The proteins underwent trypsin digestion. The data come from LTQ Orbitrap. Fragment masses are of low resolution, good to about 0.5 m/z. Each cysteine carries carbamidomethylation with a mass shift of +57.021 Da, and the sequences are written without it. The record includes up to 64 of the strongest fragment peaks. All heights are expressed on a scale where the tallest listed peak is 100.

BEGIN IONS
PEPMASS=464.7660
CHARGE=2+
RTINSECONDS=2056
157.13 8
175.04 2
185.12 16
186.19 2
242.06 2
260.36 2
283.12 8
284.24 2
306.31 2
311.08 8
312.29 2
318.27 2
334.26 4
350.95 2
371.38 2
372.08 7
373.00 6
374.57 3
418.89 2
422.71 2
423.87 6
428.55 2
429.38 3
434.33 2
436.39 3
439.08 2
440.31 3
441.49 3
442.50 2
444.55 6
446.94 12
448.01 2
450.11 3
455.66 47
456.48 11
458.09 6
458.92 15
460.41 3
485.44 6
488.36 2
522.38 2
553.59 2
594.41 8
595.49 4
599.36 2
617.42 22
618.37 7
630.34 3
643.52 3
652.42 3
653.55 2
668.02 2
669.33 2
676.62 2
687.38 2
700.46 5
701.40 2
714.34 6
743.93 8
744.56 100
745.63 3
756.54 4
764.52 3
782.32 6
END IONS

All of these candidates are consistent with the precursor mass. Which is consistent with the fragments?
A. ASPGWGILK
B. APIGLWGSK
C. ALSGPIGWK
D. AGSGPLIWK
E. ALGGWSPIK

E, i.e. ALGGWSPIK. The counts of b and y ions that match are 5 for A, 2 for B, 5 for C, 2 for D and 12 for E.

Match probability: 90%
Next best: ALLCPNLK (prob. 10%)
Peak identities under the best match:
- 157.13: a2
- 185.12: b2
- 260.36: y2
- 455.66: parent-H2O^2
- 485.44: b5
- 630.34: y5
- 687.38: y6
- 744.56: y7
- 745.63: y7 13C
- 764.52: b8-H2O